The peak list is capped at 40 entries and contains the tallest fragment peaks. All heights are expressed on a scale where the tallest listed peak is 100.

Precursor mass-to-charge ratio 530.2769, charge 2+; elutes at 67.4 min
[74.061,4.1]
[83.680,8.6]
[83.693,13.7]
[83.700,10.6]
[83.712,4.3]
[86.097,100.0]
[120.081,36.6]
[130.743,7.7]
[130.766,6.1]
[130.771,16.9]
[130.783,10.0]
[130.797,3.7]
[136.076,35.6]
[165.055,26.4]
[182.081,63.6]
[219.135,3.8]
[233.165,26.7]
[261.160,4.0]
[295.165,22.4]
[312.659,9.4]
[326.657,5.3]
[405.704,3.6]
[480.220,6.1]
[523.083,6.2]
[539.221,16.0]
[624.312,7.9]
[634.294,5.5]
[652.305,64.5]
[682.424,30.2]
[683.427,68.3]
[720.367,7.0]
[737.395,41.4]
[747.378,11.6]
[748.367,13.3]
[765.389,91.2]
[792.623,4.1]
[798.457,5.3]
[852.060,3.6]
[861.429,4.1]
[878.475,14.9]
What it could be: {"TADHNLLLY": "99%"}
Modifications: none; Elemental formula: C48H74N12O15; Theoretical neutral mass: 1058.5397 Da; Precursor error: -0.4 ppm; Cleavages seen: 4 of 8; Order not fixed by the main ion series: T1-N5
Annotated peaks:
mz,ion
74.06,a1
86.10,imm(L/I)
136.08,imm(Y)
182.08,y1
295.17,y2
326.66,b6++
480.22,int(DHNL)
539.22,b5
624.31,a6
634.29,b6-H2O
652.31,b6
737.40,a7
747.38,b7-H2O
748.37,b7-NH3
765.39,b7
878.48,b8

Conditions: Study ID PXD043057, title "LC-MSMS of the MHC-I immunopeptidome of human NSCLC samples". The sample derives from Homo sapiens. The sample: material: lung tumor tissue; clinical group: non-small cell lung carcinoma; extract: MHC class I immunoprecipitation (W6/32), eluted peptides. Prep note: protease digestion skipped. Run on orbitrap.